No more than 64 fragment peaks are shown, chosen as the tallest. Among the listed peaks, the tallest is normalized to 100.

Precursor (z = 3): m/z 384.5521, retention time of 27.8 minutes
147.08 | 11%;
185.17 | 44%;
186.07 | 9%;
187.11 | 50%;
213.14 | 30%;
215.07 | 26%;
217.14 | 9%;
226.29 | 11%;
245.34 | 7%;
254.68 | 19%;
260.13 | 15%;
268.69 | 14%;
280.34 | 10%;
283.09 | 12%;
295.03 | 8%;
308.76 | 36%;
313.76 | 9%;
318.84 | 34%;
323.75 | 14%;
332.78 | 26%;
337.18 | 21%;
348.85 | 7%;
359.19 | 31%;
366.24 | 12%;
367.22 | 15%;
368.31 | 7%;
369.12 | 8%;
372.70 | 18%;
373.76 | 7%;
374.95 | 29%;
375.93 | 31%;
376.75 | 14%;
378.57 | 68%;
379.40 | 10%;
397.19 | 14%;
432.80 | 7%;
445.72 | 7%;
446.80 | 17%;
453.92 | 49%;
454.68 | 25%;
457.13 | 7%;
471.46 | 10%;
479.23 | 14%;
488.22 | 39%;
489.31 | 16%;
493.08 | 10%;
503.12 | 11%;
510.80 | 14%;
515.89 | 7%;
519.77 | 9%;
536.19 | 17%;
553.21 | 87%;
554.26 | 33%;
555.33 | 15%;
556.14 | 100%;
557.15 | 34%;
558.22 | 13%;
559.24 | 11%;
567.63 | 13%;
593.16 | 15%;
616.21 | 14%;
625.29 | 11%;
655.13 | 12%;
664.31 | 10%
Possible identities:
1. VHELGGAEVLK, very high, 99%
PTMs: none | Mass error: -0.1 ppm | Explained intensity: 31% | Bond coverage: 8 of 10 | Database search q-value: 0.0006 | Measured neutral mass: 1150.634 Da
Peak annotations:
147.08 y(1)
260.13 y(2)
359.19 y(3)
488.22 y(4)
280.34 y(5)(2+)
616.21 y(6)
308.76 y(6)(2+)
337.18 y(7)(2+)
366.24 b(3)
479.23 b(4)
536.19 b(5)
268.69 b(5)(2+)
593.16 b(6)
664.31 b(7)
332.78 b(7)(2+)
397.19 b(8)(2+)
446.80 b(9)(2+)
503.12 b(10)(2+)
378.57 precursor-H2O(3+)
489.31 y(4) 13C

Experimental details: The proteins were cleaved with trypsin. The experiment used CID for fragmentation. MS2 resolution: low (0.5 m/z tolerance).